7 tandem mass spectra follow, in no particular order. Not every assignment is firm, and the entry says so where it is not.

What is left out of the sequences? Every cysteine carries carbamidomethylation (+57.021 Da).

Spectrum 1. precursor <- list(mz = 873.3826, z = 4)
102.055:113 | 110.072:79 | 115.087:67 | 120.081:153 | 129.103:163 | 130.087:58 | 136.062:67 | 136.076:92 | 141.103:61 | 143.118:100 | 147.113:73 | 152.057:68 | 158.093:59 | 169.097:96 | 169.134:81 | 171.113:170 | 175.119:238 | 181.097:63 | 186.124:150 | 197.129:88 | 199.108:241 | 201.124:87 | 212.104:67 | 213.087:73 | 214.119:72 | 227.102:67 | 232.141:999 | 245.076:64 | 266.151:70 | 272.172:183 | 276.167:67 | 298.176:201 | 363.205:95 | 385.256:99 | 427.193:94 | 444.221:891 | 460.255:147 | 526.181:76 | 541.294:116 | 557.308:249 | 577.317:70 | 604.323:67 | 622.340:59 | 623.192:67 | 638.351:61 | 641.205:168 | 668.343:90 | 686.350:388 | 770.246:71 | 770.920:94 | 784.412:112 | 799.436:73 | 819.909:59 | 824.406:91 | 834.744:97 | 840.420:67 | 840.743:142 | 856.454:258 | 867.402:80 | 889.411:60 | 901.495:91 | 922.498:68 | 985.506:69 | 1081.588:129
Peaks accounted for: y1 +R (175.119); y2 +G (232.141); y4 +PD (444.221); y5 +I (557.308); y6 +E (686.350); y7 +I (799.436); y8 +G (856.454); y9 +E (985.506); b2 +TP (199.108); b3 +V (298.176); b9 (901.495); b16^2 (819.909); y1-NH3 (158.093); y4-NH3 (427.193); y6-H2O (668.343); b2-H2O (181.097); b11-H3PO4 (1081.588); b11-H3PO4^2 (541.294); b13-H3PO4^2 (638.351); b16-H3PO4^2 (770.920); a2 (171.113); int. AP-CO (141.103); int. AP (169.097); int. PV-CO (169.134); int. PV (197.129); int. PD (213.087); int. PE (227.102); int. DE (245.076); int. PPA (266.151); int. PPPA (363.205); int. PPPPA (460.255); int. PVAQHA (604.323); imm. E (102.055); imm. H (110.072)
Proposed peptides:
  TPVPVAQHAPT(ph)PPPPAPES(ph)DDDEEGIEIPDGR | 90%
Elemental formula: C144H222N38O59P2
Protein match: Diploid state maintenance protein chpA (NCU03087, V5IRK3)
Organism: Neurospora crassa
Order not fixed by the main ion series: T1-P2, P4-A9, P10-A16, P17-E23, P29-D30

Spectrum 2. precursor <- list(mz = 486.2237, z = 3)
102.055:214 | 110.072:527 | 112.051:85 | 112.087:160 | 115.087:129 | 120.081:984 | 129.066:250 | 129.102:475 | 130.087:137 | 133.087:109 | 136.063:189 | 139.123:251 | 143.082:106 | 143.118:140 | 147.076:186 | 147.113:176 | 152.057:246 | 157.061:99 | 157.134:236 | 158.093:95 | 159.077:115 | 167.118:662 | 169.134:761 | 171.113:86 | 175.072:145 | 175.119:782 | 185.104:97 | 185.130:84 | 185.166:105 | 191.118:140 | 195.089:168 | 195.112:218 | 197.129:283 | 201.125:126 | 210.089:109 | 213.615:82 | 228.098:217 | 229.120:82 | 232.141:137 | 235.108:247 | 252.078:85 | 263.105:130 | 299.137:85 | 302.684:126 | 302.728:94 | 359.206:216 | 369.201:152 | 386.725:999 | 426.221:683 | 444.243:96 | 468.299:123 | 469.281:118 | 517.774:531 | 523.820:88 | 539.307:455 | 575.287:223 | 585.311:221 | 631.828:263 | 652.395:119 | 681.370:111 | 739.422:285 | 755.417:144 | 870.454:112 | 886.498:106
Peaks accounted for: y1 +R (175.119); y2 +G (232.141); y3 +H (369.201); y3^2 (185.104); y4 +G (426.221); y4^2 (213.615); y5 +L (539.307); y6 +L (652.395); y7 +S (739.422); y8 +F (886.498); b2 +SS (175.072); y1-NH3 (158.093); b2-H2O (157.061); a2 (147.076); imm. H (110.072); imm. R-NH3 (112.087); imm. F (120.081)
Proposed peptides:
  SSSS(ph)AAFSLLGHGR | 40%
  SSS(ph)SAAFSLLGHGR | 35%
  SS(ph)SSAAFSLLGHGR | 10%
  S(ph)SSSAAFSLLGHGR | 10%
Same sequence; the site is what is uncertain.
Protein match: Development and carotenogenesis control-1 protein (dcc-1, Q7SFA8)
Organism: Neurospora crassa

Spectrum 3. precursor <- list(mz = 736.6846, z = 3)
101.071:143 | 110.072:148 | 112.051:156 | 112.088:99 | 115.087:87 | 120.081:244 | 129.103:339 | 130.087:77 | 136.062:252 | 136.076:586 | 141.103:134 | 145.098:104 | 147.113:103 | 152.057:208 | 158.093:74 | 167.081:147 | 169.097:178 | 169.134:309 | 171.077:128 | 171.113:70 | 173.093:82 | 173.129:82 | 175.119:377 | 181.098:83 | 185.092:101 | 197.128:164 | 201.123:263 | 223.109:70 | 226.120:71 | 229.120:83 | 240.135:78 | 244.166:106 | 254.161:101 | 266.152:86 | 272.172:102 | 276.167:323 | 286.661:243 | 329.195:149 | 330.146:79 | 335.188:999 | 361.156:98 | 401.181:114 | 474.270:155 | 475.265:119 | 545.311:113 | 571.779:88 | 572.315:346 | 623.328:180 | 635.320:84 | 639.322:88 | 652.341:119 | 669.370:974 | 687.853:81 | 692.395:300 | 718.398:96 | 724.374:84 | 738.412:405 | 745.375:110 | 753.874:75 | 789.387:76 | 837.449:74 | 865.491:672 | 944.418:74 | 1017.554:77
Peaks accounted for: y1 +R (175.119); y5 (475.265); y6 +P (572.315); y6^2 (286.661); y7 +P (669.370); y7^2 (335.188); y9 +PV (865.491); y1-NH3 (158.093); y7-NH3 (652.341); b3-H2O (330.146); b4-H2O (401.181); b10-H2O (944.418); a2 (223.109); int. PA-CO (141.103); int. SP-H2O (167.081); int. PA (169.097); int. PV-CO (169.134); int. LS-CO (173.129); int. SP (185.092); int. PV (197.128); int. LS (201.123); int. PAA (240.135); int. PAP (266.152); imm. Q (101.071); imm. R-NH3 (112.088); imm. Y (136.076)
Proposed peptides:
  YSPAPSSGSQLST(ph)PVPPAAASR | 30%
  YSPAPSSGSQLS(ph)TPVPPAAASR | 25%
  YS(ph)PAPSSGSQLSTPVPPAAASR | 25%
Same sequence; the site is what is uncertain.

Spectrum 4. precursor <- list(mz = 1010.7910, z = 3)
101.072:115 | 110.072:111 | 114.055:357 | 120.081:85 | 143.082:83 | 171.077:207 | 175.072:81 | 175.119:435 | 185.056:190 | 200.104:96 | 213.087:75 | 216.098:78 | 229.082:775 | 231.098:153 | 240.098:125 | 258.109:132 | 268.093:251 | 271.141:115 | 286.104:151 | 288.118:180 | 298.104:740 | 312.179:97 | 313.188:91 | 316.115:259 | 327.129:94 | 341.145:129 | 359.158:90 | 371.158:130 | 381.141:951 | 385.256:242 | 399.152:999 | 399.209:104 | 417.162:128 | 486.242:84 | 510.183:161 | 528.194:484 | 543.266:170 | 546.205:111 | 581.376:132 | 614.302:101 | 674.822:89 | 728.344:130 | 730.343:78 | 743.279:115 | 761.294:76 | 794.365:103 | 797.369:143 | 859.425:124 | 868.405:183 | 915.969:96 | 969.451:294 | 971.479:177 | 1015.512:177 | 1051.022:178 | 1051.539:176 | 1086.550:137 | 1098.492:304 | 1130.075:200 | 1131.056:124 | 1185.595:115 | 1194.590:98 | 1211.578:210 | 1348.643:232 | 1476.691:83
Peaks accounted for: y1 +R (175.119); y2 +H (312.179); y3 +S (399.209); y4 +S (486.242); y5 +G (543.266); y6 +A (614.302); y7 +N (728.344); b1 +(ac)-A (114.055); b2 +D (229.082); b3 +S (316.115); b4 +T (417.162); b5 +E (546.205); b7 +QS (761.294); y8-H3PO4 (797.369); y9-H3PO4 (868.405); y10-H3PO4 (969.451); y11-H3PO4 (1098.492); y12-H3PO4 (1211.578); y13-H3PO4 (1348.643); y13-H3PO4^2 (674.822); y14-H3PO4 (1476.691); y16-H3PO4^2 (859.425); y17-H3PO4^2 (915.969); y19-H3PO4^2 (1015.512); y20-H3PO4^2 (1051.022); y21-H3PO4^2 (1086.550); y22-H3PO4^2 (1130.075); b3-H2O (298.104); b4-H2O (399.152); b5-H2O (528.194); b7-H2O (743.279); a3 (288.118); int. AA (143.082); int. SS (175.072); int. AQ (200.104); int. TE-H2O (213.087); int. QS (216.098); int. TE (231.098); int. EQ-H2O (240.098); int. EQ (258.109); int. AAQ (271.141); int. AQL (313.188); int. TEQ-H2O (341.145); int. TEQ (359.158); imm. Q (101.072); imm. H (110.072)
Proposed peptides:
  (ac)-ADSTEQSAAAQLLQQHLETAS(ph)NAGSSHR | 99%
Elemental formula: C119H193N40O51P
Protein match: RNA binding effector protein Scp160 (NCU03897, V5IM50)
Organism: Neurospora crassa
Order not fixed by the main ion series: Q6-S7, A8-S21

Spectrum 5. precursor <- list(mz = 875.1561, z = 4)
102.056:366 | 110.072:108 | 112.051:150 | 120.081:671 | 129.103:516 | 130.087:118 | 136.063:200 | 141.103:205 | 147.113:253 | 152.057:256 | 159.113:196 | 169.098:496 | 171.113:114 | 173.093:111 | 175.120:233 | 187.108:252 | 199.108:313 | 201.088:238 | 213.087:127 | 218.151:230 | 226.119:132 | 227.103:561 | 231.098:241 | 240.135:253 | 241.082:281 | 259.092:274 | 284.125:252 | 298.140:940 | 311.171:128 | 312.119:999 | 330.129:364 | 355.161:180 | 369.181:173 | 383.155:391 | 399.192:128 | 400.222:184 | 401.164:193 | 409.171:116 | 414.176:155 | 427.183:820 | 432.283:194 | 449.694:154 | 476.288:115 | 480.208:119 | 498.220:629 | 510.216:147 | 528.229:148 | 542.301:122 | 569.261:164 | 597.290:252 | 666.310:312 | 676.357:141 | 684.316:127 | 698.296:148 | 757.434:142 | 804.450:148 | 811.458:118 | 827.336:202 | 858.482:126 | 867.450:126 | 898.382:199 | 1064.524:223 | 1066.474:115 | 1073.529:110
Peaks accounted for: y1 +K (147.113); y2 +A (218.151); y4 +TL (432.283); y6 +ED (676.357); y7 +K (804.450); b2 +EE (259.092); b3 +A (330.129); b4 +A (401.164); b5 +P (498.220); b6 +A (569.261); b7 +E (698.296); b8 +E (827.336); b9 +A (898.382); y1-H2O (129.103); y1-NH3 (130.087); y20-H3PO4^2 (1073.529); b2-H2O (241.082); b3-H2O (312.119); b4-H2O (383.155); b5-H2O (480.208); b11-H2O (1066.474); a1 (102.056); a2 (231.098); int. AAP (240.135); int. PAE (298.140); int. AAPA (311.171); int. PAEE (427.183); int. PEAET (528.229); int. PAEEAV (597.290)
Proposed peptides:
  EEAAPAEEAVSVAPEAETTS(ph)EAETTLKEDTLAK | 25%
  EEAAPAEEAVSVAPEAET(ph)TSEAETTLKEDTLAK | 25%
  EEAAPAEEAVSVAPEAETT(ph)SEAETTLKEDTLAK | 15%
  EEAAPAEEAVSVAPEAETTSEAET(ph)TLKEDTLAK | 10%
Same sequence; the site is what is uncertain.

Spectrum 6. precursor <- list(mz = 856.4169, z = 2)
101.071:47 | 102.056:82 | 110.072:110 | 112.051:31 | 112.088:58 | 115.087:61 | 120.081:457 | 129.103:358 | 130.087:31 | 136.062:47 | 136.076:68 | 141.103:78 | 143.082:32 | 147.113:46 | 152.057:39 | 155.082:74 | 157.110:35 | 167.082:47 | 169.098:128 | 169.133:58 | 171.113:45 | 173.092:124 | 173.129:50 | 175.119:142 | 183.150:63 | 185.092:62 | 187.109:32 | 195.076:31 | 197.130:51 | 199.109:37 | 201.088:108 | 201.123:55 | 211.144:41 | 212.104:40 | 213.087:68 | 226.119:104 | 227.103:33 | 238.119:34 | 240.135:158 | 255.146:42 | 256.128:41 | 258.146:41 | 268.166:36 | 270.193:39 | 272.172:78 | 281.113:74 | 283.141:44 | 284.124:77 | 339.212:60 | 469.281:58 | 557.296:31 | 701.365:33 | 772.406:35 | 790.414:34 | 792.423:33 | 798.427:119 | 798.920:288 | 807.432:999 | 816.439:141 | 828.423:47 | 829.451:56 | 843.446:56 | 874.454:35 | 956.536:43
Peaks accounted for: y1 +R (175.119); y2 +P (272.172); y8 (829.451); b2 +RL (270.193); y1-H2O (157.110); y2-NH3 (255.146); y4-H2O (469.281); y5-NH3 (557.296); b3-H3PO4 (339.212); parent-H3PO4^2 (807.432); int. PAS-H2O (238.119); int. PAS (256.128); int. NPA (283.141); imm. Q (101.071); imm. R-NH3 (112.088); imm. F (120.081)
Proposed peptides:
  RLS(ph)FGQNPASSSKPR | 80%

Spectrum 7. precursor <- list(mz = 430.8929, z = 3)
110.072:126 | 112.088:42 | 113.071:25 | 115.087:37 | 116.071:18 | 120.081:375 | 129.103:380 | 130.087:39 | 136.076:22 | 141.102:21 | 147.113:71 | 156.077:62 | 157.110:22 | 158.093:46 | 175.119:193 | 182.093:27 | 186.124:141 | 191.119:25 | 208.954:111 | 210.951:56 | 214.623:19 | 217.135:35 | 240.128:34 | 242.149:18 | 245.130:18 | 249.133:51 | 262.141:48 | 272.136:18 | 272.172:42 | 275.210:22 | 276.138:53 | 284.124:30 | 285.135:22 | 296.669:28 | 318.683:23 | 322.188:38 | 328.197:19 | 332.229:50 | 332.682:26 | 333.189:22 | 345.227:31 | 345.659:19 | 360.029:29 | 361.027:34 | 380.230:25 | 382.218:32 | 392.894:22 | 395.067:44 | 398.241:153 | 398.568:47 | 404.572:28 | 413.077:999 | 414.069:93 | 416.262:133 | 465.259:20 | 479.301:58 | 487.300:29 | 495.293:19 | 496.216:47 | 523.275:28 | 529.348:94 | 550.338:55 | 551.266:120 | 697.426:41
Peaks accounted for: y1 +R (175.119); y3 +GL (345.227); y4 +A (416.262); y5 +L (529.348); y1-H2O (157.110); y1-NH3 (158.093); y3-NH3 (328.197); b5-H3PO4 (551.266); b5-H3PO4^2 (276.138); b6-H3PO4^2 (332.682); parent-H3PO4^3 (398.241); int. LAG (242.149); imm. H (110.072); imm. R-NH3 (112.088)
Proposed peptides:
  TSRS(ph)HLLAGLR | 55%
  T(ph)SRSHLLAGLR | 30%
  TS(ph)RSHLLAGLR | 15%
Same sequence; the site is what is uncertain.
Protein match: Uncharacterized protein (NCU07238, Q7RWA8)
Organism: Neurospora crassa

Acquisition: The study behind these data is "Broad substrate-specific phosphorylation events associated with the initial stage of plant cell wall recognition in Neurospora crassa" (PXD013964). Sampled organism(s): Neurospora crassa. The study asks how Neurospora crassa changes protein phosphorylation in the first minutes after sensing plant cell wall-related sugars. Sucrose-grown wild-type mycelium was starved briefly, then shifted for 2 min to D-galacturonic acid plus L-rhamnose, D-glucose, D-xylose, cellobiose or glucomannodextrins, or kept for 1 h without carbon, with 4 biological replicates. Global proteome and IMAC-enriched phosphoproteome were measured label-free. Proteins were cut into peptides with trypsin. Measured on Q Exactive.